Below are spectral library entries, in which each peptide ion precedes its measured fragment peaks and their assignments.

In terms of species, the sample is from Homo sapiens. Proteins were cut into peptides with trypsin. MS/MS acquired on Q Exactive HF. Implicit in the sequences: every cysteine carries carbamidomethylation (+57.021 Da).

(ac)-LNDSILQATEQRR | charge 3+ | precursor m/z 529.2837
110.071 3
112.087 3 Imm-R-NH3
120.081 7
128.107 22 a(1)
129.102 10
130.087 3
136.076 14
147.113 6
173.129 4
175.119 36 y(1)
183.113 3
199.181 78
201.124 4
207.113 4
227.176 24
229.118 4
260.139 3
359.117 3
390.247 32
436.268 3
459.271 5
472.207 3 b(4)
483.270 4
487.264 3
499.302 4
499.794 5
501.280 8 y(8) 2+
503.331 6
505.274 11
508.306 25
557.305 5
557.818 5 y(9) 2+
565.819 30
585.291 3 b(5)
601.337 11 y(10) 2+
614.337 3
614.821 6
623.332 42
626.370 4
632.374 6
644.362 3
658.852 13 y(11) 2+
670.870 6
671.367 11 y(5)-H2O
679.874 100
707.359 4 y(12)-NH3 2+
711.375 3
715.873 10 y(12) 2+
727.910 3
736.416 31
741.390 5
743.383 3 y(6)-NH3
757.437 4
770.394 5
824.471 3
854.466 3
856.419 6
871.461 3
872.488 7
969.502 15
985.552 3
1071.549 3
1082.580 5
1184.629 7
Match confidence: 0.90